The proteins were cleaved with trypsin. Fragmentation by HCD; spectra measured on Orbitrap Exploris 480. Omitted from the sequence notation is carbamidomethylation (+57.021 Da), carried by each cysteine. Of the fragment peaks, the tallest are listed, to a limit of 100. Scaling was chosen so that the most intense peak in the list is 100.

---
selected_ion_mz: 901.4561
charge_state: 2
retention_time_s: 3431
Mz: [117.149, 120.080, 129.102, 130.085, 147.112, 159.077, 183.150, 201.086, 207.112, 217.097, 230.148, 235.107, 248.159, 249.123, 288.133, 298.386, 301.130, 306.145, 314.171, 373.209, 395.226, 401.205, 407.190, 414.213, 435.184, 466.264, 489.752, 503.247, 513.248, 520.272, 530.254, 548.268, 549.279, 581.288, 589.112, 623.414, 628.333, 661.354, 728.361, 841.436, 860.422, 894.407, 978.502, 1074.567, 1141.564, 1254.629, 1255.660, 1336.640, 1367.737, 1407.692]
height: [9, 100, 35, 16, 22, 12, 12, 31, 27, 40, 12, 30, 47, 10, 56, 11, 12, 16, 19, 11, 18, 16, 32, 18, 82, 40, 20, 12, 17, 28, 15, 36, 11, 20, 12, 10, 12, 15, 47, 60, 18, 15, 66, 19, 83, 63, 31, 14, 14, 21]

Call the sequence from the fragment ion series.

Precursor m/z 901.4561 at 2+ works out to 1800.898 Da neutral mass.

y ladder (C-terminus first), start = water + proton (19.018):
y1 147.112: +128.094 = K
y2 248.159: +101.047 = T
y3 395.226: +147.067 = F
y4 466.264: +71.038 = A
y5 581.288: +115.024 = D
y6 728.361: +147.073 = F
y7 841.436: +113.075 = L/I
y8 978.502: +137.066 = H
y9 1141.564: +163.062 = Y
y10 1254.629: +113.065 = L/I
Delta mass, final y ion to intact peptide (MH+): 547.28 = a gap of unknown composition

b series (read from the N-terminus; start 1.007, a proton):
b2 235.107: +234.100 = a gap (could be A + Y, or F + S, or H + P, in either order)
b3 306.145: +71.038 = A
b4 435.184: +129.039 = E
b5 548.268: +113.084 = L/I
b6 661.354: +113.086 = L/I
b? 1074.567: +413.213 = a gap of unknown composition
b? 1407.692: +333.125 = a gap (could be M(+15.99) + W, in either order)
Subtracting water and the last b ion from MH+: 376.20 = a gap of unknown composition

Partial sequence: [234.100]AELLYHLFDAFTK. Leu and Ile weigh the same, so both are written L.

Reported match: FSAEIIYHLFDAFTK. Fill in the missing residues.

- FS: calculated 234.100, observed 234.100
Total: 1800.909 Da calculated, 1800.898 Da from the precursor.

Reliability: 99%
Fragment matches: 120.080 [immonium F], 129.102 [y1-H2O], 130.085 [y1-NH3], 147.112 [y1], 159.077 [internal-SA], 201.086 [internal-AE], 207.112 [a2], 217.097 [b2-H2O], 230.148 [y2-H2O], 235.107 [b2], 248.159 [y2], 249.123 [internal-FT], 288.133 [b3-H2O], 301.130 [internal-YH], 306.145 [b3], 314.171 [internal-AEI], 395.226 [y3], 407.190 [a4], 414.213 [internal-IYH], 435.184 [b4], 466.264 [y4], 489.752 [y8++], 520.272 [a5], 530.254 [b5-H2O], 548.268 [b5], 581.288 [y5], 661.354 [b6], 728.361 [y6], 841.436 [y7], 978.502 [y8], 1074.567 [b9], 1141.564 [y9], 1254.629 [y10], 1336.640 [b11], 1367.737 [y11], 1407.692 [b12]